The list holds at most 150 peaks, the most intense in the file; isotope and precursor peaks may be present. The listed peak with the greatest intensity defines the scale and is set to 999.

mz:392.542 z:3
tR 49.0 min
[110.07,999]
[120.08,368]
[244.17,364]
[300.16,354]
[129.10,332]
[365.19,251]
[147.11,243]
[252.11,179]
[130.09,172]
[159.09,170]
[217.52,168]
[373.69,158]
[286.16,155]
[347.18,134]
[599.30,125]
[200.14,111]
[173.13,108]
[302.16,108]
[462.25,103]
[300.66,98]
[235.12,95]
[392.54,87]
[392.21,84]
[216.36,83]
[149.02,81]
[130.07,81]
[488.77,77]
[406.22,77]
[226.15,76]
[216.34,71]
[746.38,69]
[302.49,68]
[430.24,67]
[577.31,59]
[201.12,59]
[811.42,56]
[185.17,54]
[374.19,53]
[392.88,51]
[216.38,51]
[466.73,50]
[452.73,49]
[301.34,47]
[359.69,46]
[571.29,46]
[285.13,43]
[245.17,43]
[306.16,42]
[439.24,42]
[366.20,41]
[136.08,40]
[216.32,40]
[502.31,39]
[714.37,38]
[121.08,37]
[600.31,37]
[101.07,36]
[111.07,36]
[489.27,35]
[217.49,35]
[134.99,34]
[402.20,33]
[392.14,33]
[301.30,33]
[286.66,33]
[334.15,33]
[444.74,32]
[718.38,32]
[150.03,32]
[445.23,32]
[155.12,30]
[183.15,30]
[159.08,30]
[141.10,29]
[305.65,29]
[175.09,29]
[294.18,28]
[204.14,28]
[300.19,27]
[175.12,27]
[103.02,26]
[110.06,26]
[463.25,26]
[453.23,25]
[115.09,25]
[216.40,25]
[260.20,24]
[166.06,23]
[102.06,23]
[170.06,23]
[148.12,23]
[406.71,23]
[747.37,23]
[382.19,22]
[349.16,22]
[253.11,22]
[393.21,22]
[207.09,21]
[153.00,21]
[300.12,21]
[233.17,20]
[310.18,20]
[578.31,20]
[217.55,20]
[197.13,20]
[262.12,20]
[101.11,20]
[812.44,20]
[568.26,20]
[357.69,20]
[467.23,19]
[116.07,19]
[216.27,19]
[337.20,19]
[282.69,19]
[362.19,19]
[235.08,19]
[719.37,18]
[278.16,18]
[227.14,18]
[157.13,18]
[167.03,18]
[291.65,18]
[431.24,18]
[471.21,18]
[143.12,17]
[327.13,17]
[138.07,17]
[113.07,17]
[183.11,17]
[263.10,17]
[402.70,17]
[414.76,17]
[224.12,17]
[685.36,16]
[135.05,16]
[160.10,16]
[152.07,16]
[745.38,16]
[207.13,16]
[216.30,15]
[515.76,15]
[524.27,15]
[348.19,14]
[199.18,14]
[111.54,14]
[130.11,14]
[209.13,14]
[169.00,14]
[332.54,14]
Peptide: HNIPHFWPK
Assignment confidence: almost certain, 99%
Elemental formula: C58H78N16O11; Calculated mass: 1174.6036 Da; Matched intensity: 62%; Backbone bonds with an ion: 7 of 8; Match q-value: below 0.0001; From protein: Thyroid hormone receptor alpha (Thra, P63058); Observed mass: 1174.604 Da; Order not fixed by the main ion series: H1-N2
Fragment annotation:
147.11 → y1
244.17 → y2
430.24 → y3
577.31 → y4
714.37 → y5
357.69 → y5^2
811.42 → y6
406.22 → y6^2
252.11 → b2
365.19 → b3
462.25 → b4
599.30 → b5
300.16 → b5^2
746.38 → b6
373.69 → b6^2
466.73 → b7^2
129.10 → y1-18
130.09 → y1-17
226.15 → y2-18
227.14 → y2-17
235.08 → b2-17
347.18 → b3-18
224.12 → a2
337.20 → a3
718.38 → a6
392.54 → precursor^3
207.13 → int. PH-28
235.12 → int. PH
306.16 → int. FW-28
334.15 → int. FW
382.19 → int. PHF
471.21 → int. HFW
101.11 → imm(K)
110.07 → imm(H)
120.08 → imm(F)
159.09 → imm(W)
111.07 → imm(H) M+1
121.08 → imm(F) M+1
130.11 → y1-18 M+1
148.12 → y1 M+1
160.10 → imm(W) M+1
245.17 → y2 M+1
253.11 → b2 M+1
300.66 → b5^2 M+1
348.19 → b3-18 M+1
366.20 → b3 M+1
374.19 → b6^2 M+1
392.88 → precursor^3 M+1
393.21 → precursor^3 M+2
406.71 → y6^2 M+1
463.25 → b4 M+1
467.23 → b7^2 M+1
578.31 → y4 M+1
600.31 → b5 M+1

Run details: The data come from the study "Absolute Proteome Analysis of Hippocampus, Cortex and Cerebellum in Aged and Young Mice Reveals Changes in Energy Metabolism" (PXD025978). Sample origin: Mus musculus. Sample conditions: strain: C57BL/10J; extract: SDS lysate, MED FASP LysC and trypsin digest. Peptides were produced with trypsin as the protease. Instrument = Q Exactive HF; fragmentation = HCD.